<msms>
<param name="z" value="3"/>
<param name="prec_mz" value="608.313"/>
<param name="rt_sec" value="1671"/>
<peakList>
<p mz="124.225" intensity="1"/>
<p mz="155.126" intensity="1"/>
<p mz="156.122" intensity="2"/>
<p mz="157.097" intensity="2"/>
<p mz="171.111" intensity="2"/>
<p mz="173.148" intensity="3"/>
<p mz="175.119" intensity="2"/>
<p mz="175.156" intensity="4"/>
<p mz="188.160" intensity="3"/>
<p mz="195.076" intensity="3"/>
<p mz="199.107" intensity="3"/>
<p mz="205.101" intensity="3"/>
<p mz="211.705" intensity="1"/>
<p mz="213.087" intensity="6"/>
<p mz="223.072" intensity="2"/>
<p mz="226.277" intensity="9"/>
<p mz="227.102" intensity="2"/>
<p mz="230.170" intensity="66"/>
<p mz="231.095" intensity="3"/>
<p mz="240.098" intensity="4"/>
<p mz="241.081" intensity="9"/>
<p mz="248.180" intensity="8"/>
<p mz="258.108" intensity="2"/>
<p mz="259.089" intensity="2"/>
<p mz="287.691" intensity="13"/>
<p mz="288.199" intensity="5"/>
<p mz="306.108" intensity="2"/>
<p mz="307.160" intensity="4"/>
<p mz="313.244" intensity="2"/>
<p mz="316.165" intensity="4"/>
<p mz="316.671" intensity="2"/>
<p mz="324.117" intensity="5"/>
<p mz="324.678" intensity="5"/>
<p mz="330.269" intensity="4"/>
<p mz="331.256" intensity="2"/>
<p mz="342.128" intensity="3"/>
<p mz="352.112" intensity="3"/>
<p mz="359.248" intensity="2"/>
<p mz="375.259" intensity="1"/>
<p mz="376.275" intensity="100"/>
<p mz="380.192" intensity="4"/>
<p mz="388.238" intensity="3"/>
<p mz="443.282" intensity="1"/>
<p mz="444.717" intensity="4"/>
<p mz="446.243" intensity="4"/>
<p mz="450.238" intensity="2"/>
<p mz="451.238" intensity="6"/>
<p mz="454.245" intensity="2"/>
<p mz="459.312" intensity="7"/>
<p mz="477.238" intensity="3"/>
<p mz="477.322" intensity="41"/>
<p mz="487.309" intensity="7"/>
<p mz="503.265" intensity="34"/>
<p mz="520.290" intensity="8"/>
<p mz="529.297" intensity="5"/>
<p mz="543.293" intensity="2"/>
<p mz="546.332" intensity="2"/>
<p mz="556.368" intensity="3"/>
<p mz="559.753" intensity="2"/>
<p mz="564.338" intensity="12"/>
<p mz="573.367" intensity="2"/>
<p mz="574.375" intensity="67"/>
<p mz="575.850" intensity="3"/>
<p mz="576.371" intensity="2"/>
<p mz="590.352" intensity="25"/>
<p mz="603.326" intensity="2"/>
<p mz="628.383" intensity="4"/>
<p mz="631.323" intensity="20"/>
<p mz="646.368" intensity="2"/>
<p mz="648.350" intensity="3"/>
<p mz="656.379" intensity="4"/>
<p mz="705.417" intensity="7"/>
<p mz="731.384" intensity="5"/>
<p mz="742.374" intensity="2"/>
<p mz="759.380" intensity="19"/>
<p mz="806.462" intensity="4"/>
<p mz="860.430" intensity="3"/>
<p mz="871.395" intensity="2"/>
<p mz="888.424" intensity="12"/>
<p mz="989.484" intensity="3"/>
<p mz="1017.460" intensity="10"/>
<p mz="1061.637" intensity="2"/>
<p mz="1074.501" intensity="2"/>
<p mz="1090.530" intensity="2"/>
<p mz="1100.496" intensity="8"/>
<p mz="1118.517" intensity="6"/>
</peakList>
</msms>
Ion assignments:
int PT-CO	171.111
int PT	199.107
int ET-H2O	213.087
tag ion	230.170
int ET	231.095
int QE-H2O	240.098
int QE	258.108
y3++	287.691
y1-NH3	359.248
y1	376.275
b2	388.238
y2-H2O	459.312
y2	477.322
b3	503.265
y3-H2O	556.368
y3	574.375
a4	603.326
b4	631.323
y4	705.417
a5	731.384
b5	759.380
y5	806.462
a6	860.430
b6-NH3	871.395
b6	888.424
b7	1017.460
b8-H2O	1100.496
b8	1118.517
Interpretation: (+229.16)-TGDQQEETMPTK(+229.16), firm
Mods: a TMT 6/10/11-plex tag on the N-terminus and a TMT 6/10/11-plex tag on K12 | Elemental formula: C70[13C]8H129N17[15N]2O28S | Share of listed intensity explained: 67% | Bonds covered: 10 of 11 | From protein: Mitotic checkpoint serine/threonine-protein kinase BUB1 beta (BUB1B, O60566) | Position in protein: 464-475 | Protein's organism: Homo sapiens

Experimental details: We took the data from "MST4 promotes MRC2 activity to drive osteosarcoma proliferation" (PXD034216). The specimen is from Homo sapiens. Sample conditions: strain: SaOS-2; material: osteosarcoma cells; tmt mix: MST4 overexpression and empty vector control, three replicates each. Peptides were generated by digestion with trypsin. Instrument = Orbitrap Fusion; fragmentation = HCD.